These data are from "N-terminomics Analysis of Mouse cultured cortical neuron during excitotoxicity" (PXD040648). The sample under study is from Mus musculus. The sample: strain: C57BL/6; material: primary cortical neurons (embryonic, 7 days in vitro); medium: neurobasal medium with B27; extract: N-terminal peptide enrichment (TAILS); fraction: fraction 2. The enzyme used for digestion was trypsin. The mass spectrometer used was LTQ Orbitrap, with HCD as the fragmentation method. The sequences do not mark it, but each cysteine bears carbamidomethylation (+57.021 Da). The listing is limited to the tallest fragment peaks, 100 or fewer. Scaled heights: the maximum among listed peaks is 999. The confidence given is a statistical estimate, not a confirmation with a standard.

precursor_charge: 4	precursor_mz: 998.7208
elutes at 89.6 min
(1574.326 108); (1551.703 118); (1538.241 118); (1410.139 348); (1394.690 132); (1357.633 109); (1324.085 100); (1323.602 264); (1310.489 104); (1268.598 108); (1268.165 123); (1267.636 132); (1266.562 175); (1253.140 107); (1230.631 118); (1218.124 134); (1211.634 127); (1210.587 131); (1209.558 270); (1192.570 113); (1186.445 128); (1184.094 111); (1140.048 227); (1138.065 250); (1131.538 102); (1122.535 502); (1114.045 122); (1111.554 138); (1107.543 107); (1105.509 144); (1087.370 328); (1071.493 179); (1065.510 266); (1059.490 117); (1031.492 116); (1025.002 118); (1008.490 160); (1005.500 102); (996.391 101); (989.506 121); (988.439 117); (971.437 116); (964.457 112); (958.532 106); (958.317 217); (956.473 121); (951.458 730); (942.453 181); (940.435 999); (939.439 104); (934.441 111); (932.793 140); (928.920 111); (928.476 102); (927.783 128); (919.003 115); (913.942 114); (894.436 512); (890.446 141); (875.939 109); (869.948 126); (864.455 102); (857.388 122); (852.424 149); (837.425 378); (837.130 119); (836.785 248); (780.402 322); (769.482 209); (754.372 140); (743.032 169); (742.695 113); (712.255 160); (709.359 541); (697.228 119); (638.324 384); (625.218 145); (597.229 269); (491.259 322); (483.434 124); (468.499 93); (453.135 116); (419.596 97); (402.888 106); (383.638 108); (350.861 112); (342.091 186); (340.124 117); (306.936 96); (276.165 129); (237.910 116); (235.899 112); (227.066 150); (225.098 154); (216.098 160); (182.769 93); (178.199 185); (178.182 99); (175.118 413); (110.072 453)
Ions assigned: y1 +R 175.118; y2 +T 276.165; y4 +SQ 491.259; y5 +F 638.324; y6 +A 709.359; y7 +A 780.402; y8 +G 837.425; y9 +G 894.436; y10 +G 951.458; y11 +N 1065.510; y12 +G 1122.535; y13 +S 1209.558; y14 +G 1266.562; y15 +G 1323.602; y17 +NN 1551.703; y21(2+) 940.435; b21(2+) 1192.570; b23(3+) +GN 852.424; b24(3+) +N 890.446; b32(3+) 1071.493; y10-NH3 934.441; y12-NH3 1105.509; b21-NH3(2+) 1184.094; internal SQ 216.098; internal HS 225.098; internal DHS 340.124; Imm-H 110.072
Possible peptides:
  (me2)-SDQDHSM(ox)DEVTAVVK(me2)IEK(me2)DVGGNNGGSGNGGGAAFSQTR: weak